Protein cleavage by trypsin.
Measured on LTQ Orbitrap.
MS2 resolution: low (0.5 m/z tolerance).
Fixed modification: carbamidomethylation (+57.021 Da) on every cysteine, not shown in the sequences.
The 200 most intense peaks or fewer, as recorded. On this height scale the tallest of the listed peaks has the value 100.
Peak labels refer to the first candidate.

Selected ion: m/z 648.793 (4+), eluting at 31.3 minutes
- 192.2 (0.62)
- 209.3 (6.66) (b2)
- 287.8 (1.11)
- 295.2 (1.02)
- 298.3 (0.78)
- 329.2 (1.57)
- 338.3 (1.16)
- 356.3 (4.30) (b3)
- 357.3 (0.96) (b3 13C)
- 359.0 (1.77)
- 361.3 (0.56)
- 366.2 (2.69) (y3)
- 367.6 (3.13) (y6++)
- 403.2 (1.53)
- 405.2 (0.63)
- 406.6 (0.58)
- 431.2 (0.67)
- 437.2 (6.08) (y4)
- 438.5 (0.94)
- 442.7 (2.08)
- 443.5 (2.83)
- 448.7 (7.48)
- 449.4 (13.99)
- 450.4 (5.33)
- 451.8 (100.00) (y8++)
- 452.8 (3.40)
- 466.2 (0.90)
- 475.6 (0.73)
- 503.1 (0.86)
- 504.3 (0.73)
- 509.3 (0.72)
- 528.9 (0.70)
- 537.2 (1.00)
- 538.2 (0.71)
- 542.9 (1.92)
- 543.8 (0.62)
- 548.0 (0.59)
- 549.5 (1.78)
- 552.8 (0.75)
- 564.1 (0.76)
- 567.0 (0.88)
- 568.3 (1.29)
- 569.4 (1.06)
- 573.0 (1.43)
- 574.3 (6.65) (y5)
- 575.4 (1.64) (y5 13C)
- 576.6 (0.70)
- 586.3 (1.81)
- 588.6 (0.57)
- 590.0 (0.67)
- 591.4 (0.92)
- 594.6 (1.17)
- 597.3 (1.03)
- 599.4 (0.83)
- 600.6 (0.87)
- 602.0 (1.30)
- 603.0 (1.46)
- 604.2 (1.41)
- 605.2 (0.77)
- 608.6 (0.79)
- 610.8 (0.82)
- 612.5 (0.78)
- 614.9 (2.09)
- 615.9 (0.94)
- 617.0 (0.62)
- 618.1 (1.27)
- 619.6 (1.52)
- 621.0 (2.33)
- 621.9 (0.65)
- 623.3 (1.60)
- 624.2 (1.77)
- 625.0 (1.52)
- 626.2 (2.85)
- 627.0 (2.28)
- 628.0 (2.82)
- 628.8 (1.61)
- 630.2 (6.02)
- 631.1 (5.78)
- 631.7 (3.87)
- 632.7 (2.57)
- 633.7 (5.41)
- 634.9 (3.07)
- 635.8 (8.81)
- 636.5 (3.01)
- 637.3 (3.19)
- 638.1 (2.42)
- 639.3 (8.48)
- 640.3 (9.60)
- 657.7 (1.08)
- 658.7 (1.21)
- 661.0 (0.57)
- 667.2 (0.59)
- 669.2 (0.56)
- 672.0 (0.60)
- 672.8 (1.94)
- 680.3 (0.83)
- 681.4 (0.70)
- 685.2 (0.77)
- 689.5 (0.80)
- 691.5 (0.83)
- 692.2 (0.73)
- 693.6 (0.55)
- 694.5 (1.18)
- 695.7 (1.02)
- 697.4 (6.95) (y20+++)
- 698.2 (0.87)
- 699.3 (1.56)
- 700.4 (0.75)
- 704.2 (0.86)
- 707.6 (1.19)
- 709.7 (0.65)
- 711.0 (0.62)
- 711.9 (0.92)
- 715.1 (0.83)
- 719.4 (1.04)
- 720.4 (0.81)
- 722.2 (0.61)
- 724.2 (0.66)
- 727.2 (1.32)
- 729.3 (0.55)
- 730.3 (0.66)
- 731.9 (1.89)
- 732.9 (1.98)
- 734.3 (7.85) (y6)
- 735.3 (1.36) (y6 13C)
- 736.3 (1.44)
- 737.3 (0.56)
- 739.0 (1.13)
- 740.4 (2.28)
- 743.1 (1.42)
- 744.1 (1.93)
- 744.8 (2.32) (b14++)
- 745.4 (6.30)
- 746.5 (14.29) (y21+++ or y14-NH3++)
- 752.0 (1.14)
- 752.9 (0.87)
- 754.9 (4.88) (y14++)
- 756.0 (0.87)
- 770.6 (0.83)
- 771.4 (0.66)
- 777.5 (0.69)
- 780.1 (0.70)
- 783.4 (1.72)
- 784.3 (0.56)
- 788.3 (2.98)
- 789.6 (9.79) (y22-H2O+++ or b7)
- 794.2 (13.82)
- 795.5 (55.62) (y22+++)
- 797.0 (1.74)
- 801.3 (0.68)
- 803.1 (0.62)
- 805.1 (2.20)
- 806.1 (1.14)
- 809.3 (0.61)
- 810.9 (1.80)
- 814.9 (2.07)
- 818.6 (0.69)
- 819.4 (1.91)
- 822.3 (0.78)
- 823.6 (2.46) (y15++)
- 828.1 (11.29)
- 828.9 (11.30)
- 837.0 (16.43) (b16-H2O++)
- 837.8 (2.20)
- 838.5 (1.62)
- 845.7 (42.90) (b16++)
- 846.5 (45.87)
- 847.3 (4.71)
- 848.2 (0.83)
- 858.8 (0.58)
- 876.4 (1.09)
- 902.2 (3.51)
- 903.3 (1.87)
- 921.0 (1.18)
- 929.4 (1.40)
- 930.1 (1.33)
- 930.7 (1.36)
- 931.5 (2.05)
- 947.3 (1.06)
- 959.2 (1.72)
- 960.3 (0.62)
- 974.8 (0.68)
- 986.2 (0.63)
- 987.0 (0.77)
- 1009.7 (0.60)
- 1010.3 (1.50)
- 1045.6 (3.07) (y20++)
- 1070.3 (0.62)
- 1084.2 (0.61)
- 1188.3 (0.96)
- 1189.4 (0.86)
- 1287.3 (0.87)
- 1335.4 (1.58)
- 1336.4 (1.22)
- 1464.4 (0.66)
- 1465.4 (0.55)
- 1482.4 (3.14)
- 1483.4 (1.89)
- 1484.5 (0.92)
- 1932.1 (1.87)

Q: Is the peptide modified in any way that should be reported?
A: Yes. Modification list: a heavy SILAC label on R24.

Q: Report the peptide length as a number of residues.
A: It contains 24 residues.

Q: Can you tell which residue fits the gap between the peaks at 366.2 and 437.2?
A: Between the peaks lies a gap of 71.0, matching alanine (A), for which the residue mass is 71.0.

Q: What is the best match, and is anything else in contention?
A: {"AHFFTQGSAHSDTTSDPACHAANR[+6.0201]": "99%"}

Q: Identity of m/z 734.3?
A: The annotation at m/z 734.3 is y6, which stands for the last 6 residues (CHAANR), charge 1+.

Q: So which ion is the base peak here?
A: m/z 451.8: y8++, the last 8 residues (PACHAANR), charge 2+.

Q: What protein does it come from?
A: Arylsulfatase A (Arsa, P50428), residues 395 to 418.